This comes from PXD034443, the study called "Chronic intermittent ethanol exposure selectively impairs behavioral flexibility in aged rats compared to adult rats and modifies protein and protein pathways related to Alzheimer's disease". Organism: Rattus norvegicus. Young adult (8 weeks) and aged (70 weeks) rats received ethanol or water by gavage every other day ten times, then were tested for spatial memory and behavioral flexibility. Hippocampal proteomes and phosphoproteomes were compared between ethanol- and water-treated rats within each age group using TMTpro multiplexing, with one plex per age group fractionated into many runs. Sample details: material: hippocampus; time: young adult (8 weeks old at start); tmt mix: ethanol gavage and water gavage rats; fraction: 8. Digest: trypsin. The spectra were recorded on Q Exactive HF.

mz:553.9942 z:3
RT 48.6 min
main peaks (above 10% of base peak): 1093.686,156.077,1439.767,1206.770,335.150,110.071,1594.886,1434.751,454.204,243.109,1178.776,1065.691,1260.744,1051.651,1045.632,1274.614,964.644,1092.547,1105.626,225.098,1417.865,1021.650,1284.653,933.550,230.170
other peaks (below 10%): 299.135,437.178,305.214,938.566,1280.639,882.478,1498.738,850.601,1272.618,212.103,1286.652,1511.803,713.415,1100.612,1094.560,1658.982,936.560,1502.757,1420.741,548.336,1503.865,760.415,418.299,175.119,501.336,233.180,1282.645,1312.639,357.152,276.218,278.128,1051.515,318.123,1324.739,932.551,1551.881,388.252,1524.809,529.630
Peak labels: 156.077 y1 +H | 243.109 y2 +S | 357.152 y3 +N | 454.204 y4 +P | 418.299 b1 +[+304.2071]-L | 850.601 b2 +K[+304.2071] | 964.644 b3 +N | 1093.686 b4 +E | 1206.770 b5 +I | 1417.865 b7 +PN | 225.098 y2-H2O | 437.178 y4-NH3 | 1065.691 a4 | 1178.776 a5 | 299.135 int PNS | 110.071 Imm-H | 305.214 cleaved tag
Hits:
1) [+304.2071]-LK[+304.2071]NEIPNSH	99%
Modified residues: a TMTpro tag on the N-terminus and a TMTpro tag on K2
Monoisotopic mass: 1658.9601 Da
Precursor mass error: +0.4 ppm
Explained intensity: 46%
Bonds covered: 8 of 8
Protein match: Cystathionine beta-synthase (Cbs, P32232)
Residues: 207-215
Peptide ends: one end was not made by the enzyme
Order not fixed by the main ion series: none